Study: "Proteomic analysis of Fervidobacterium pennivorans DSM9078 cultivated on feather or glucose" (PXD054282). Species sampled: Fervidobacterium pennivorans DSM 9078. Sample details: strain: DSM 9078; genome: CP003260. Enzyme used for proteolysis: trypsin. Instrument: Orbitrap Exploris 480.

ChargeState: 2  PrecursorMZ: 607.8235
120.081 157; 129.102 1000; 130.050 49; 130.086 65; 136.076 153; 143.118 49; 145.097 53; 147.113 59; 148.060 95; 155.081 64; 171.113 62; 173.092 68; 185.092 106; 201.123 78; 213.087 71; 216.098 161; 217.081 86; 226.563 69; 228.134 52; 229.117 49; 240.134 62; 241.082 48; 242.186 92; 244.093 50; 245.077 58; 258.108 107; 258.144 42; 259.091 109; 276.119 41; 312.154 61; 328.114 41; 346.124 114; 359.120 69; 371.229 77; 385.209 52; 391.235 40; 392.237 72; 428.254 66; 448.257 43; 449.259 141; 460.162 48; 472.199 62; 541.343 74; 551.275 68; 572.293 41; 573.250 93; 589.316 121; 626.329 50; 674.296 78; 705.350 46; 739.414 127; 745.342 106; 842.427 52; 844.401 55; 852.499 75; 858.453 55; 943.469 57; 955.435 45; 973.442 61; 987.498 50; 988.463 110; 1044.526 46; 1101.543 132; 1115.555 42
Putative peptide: DPVKWLLSQE - 99%
Monoisotopic mass: 1213.6343 Da
Mass error: -1.5 ppm
Protein match: ABC-type dipeptide transport system, periplasmic component (Ferpe_1462, H9UDD8)
Residues: 180-189
What each peak is: 739.414 (b6); 589.316 (y5); 346.124 (y3-NH3); 259.091 (y2-NH3); 258.108 (y2-H2O); 185.092 (a2); 148.060 (y1); 852.499 (b7); 213.087 (b2); 312.154 (b3); 626.329 (b5); 130.050 (y1-H2O); 572.293 (y5-NH3); 276.119 (y2)